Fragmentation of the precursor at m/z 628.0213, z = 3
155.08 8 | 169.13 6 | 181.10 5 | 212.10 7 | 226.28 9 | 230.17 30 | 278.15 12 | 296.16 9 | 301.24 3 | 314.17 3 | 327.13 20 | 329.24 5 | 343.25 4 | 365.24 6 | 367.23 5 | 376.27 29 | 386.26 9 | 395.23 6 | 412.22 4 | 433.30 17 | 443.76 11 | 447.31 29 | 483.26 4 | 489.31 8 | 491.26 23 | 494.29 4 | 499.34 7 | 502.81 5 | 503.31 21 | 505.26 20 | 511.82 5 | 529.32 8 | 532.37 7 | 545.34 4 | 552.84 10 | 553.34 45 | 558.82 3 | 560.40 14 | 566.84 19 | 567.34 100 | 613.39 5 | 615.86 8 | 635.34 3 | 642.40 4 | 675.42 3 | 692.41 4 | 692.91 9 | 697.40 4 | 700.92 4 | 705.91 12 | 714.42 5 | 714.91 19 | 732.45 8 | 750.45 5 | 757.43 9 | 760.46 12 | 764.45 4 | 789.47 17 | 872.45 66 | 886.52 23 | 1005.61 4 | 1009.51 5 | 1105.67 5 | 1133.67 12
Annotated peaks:
mz,ion
230.17,whole tag
343.25,b1
376.27,y1
433.30,y2
505.26,b7^2
529.32,b3
532.37,y3
642.40,b4
757.43,b5
760.46,y5
872.45,b6
1009.51,b7
Candidate sequences:
1. (tmt)-IGELDDHLMPVGK(tmt): 0.99
Modifications: a TMT 6/10/11-plex tag on the N-terminus and a TMT 6/10/11-plex tag on K13 | Formula: C78[13C]8H142N18[15N]2O24S | Calculated mass: 1881.0436 Da | Precursor mass error: -0.8 ppm | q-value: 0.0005 | Protein: Endoribonuclease Dicer (DICER1, Q9UPY3) | Protein's organism: Homo sapiens | Observed mass: 1881.042 Da | Order taken from the database: G2-E3, M9-P10

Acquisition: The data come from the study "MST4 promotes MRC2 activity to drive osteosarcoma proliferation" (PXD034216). Source organism: Homo sapiens. Conditions of this sample: strain: SaOS-2; material: osteosarcoma cells; tmt mix: MST4 overexpression and empty vector control, three replicates each. The proteins underwent trypsin digestion. Spectra were recorded on Orbitrap Fusion using HCD fragmentation.